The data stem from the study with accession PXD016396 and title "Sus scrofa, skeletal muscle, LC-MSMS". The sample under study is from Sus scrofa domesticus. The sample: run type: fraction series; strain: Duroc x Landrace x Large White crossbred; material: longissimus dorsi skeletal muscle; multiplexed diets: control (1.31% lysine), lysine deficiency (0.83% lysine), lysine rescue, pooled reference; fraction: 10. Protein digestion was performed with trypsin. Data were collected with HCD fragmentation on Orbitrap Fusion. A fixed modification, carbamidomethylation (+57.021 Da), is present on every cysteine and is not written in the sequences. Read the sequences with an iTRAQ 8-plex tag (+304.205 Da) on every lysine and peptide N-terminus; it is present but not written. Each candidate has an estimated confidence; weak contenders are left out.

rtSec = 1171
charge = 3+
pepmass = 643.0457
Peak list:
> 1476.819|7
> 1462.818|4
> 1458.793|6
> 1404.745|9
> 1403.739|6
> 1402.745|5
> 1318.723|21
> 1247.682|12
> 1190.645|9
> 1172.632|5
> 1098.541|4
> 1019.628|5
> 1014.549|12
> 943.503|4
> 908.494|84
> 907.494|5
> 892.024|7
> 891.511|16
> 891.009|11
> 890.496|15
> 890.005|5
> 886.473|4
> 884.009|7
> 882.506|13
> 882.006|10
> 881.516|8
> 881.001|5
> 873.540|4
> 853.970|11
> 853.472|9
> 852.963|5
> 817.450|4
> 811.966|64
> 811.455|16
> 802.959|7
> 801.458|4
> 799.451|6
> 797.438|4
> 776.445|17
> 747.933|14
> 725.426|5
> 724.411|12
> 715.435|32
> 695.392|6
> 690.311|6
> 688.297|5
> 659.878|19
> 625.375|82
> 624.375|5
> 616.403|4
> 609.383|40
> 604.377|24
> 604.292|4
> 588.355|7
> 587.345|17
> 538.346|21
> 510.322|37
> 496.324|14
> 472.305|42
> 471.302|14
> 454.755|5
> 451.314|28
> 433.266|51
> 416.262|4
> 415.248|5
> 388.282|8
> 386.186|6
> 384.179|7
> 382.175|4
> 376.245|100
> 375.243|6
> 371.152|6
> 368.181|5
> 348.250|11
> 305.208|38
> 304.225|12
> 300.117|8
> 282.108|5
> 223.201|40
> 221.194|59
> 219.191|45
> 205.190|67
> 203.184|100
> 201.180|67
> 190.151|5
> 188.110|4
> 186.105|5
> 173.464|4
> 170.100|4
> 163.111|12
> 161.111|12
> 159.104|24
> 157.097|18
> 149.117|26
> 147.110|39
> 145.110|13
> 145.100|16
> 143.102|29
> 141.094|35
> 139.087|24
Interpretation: AGPGKPSDASK
Conf.: 99%
Chemical formula: C63[13C]21H143N22[15N]3O25
Calculated mass: 1926.1303 Da
Explained intensity: 30%
Bond coverage: 8 of 10
Precursor neutral mass: 1926.115 Da
Labelled peaks: 376.25: b1, 908.49: y6, 433.27: b2, 609.38: y3, 305.21: tag ion, 510.32: b5^2, 451.31: y1, 538.35: y2, 659.88: b8^2, 776.45: y10^2, 587.35: b4, 890.50: y6-H2O, 747.93: y9^2, 724.41: y4, 348.25: a1, 300.12: PSD internal, 1476.82: b10, 371.15: PSDA internal, 695.39: b9^2, 1458.79: b10-H2O, 282.11: PSD-H2O internal, 454.76: y6^2, 1019.63: b5